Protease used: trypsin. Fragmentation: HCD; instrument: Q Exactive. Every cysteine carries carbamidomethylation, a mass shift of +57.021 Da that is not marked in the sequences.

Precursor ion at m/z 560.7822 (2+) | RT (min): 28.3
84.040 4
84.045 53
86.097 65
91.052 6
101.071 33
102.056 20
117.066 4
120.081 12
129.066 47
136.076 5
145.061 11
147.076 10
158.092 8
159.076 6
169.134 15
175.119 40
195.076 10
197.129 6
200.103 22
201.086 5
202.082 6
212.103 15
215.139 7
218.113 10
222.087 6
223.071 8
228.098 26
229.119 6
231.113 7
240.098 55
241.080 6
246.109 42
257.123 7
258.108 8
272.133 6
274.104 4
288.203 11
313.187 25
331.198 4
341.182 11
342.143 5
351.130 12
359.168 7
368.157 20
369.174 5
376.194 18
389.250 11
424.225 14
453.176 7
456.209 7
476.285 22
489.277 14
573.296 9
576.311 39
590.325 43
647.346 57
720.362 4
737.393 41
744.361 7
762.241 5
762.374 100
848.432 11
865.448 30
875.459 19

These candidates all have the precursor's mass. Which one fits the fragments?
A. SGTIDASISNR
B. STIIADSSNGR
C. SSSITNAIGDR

It is A, SGTIDASISNR.

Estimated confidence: near certain
Interpreted peaks: y(7) at 762.374, immonium L/I at 86.097, y(6) at 647.346, b(3) at 246.109, y(1) at 175.119, y(5) at 576.311, b(3)-H2O at 228.098, y(8) at 875.459, y(3) at 376.194, y(4) at 489.277, b(2) at 145.061, b(4)-H2O at 341.182, a(3) at 218.113, y(1)-NH3 at 158.092, y(3)-NH3 at 359.168, int TI at 215.139, y(7)-H2O at 744.361, b(5)-H2O at 456.209, int TI-H2O at 197.129, int GT at 159.076, y(2)-NH3 at 272.133, int SN at 202.082, int ID at 229.119, a(2) at 117.066, int DAS at 274.104